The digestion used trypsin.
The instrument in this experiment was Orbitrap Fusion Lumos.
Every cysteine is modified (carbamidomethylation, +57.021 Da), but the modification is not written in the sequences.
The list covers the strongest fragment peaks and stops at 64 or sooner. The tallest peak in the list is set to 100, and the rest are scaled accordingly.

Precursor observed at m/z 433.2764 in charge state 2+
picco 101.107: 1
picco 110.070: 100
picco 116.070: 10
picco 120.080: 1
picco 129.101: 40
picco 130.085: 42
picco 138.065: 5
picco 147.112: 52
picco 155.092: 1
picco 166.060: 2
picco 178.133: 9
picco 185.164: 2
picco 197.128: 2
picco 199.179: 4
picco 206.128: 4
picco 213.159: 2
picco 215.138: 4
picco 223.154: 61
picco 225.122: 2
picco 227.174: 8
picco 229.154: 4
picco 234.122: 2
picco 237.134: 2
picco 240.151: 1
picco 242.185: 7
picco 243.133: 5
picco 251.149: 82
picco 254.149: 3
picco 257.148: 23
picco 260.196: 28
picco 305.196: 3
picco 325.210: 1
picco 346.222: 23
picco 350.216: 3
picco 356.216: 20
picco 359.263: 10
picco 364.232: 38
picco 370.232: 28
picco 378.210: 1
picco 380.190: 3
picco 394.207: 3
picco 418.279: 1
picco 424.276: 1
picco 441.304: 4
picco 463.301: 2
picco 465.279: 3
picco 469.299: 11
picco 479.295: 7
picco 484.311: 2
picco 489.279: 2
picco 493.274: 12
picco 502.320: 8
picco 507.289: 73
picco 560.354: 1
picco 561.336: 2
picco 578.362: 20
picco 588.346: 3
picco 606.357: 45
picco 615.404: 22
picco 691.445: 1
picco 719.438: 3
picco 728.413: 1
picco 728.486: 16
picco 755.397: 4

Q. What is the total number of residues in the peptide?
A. Length: 7 residues.

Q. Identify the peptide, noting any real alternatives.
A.
- HLIE(+14.02)VLK, 0.90

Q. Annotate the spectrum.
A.
| m/z | ion |
|---|---|
| 147.112 | y1 |
| 260.196 | y2 |
| 359.263 | y3 |
| 502.320 | y4 |
| 615.404 | y5 |
| 728.486 | y6 |
| 251.149 | b2 |
| 364.232 | b3 |
| 507.289 | b4 |
| 254.149 | b4++ |
| 606.357 | b5 |
| 719.438 | b6 |
| 129.101 | y1-H2O |
| 130.085 | y1-NH3 |
| 242.185 | y2-H2O |
| 484.311 | y4-H2O |
| 346.222 | b3-H2O |
| 489.279 | b4-H2O |
| 588.346 | b5-H2O |
| 223.154 | a2 |
| 479.295 | a4 |
| 578.362 | a5 |
| 691.445 | a6 |
| 185.164 | internal VL-CO |
| 199.179 | internal LI-CO |
| 213.159 | internal VL |
| 215.138 | internal E(+14.02)V-CO |
| 225.122 | internal E(+14.02)V-H2O |
| 227.174 | internal LI |
| 229.154 | internal IE(+14.02)-CO |
| 243.133 | internal E(+14.02)V |
| 257.148 | internal IE(+14.02) |
| 356.216 | internal IE(+14.02)V |
| 370.232 | internal LIE(+14.02) |
| 469.299 | internal LIE(+14.02)V |
| 101.107 | imm(K) |
| 110.070 | imm(H) |

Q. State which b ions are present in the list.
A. b2, b3, b4, b5 and b6.

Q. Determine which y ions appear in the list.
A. y1, y2, y3, y4, y5 and y6.